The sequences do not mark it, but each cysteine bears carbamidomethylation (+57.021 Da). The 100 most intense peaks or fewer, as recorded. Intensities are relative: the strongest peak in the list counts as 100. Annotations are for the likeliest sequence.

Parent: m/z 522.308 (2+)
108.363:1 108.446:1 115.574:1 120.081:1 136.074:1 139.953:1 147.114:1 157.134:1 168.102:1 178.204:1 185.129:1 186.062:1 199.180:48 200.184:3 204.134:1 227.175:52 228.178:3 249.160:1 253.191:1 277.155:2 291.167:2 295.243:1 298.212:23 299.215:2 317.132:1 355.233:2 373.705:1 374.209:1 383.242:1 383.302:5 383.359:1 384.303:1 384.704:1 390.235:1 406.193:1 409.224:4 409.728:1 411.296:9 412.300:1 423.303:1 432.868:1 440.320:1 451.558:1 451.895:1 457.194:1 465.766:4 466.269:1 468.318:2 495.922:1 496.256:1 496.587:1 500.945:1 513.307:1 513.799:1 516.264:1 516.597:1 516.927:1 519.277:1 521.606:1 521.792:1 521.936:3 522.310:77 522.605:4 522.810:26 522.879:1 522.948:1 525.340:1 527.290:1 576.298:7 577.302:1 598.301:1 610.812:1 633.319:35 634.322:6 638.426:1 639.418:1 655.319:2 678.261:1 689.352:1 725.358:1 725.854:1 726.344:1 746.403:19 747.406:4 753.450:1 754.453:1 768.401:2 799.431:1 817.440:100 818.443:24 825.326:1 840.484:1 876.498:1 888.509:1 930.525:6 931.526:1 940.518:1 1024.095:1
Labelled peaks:
147.114 y1
157.134 int IA-CO
185.129 int IA
199.180 a2
200.184 a2 isotope
204.134 y2
227.175 b2
228.178 b2 isotope
291.167 y3
298.212 b3
299.215 b3 isotope
355.233 int IALG
373.705 y8(2+)
374.209 y8(2+) isotope
383.302 a4
384.303 a4 isotope
406.193 y4
409.224 y9(2+)
409.728 y9(2+) isotope
411.296 b4
412.300 b4 isotope
440.320 a5
465.766 y10(2+)
466.269 y10(2+) isotope
468.318 b5
513.307 precursor-H2O(2+)
513.799 precursor-NH3(2+)
519.277 y5
522.310 precursor(2+)
522.810 precursor(2+) isotope
525.340 b6
576.298 y6
577.302 y6 isotope
633.319 y7
634.322 y7 isotope
638.426 b7
746.403 y8
747.406 y8 isotope
753.450 b8
754.453 b8 isotope
799.431 y9-H2O
817.440 y9
818.443 y9 isotope
840.484 b9
930.525 y10
931.526 y10 isotope
Proposed peptide: IIALGGLDSGK (99%)
Formula: C46H82N12O15; Calculated mass: 1042.6023 Da; Share of listed intensity explained: 94%

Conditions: MS/MS fragmentation: HCD. Source: synthetic peptides.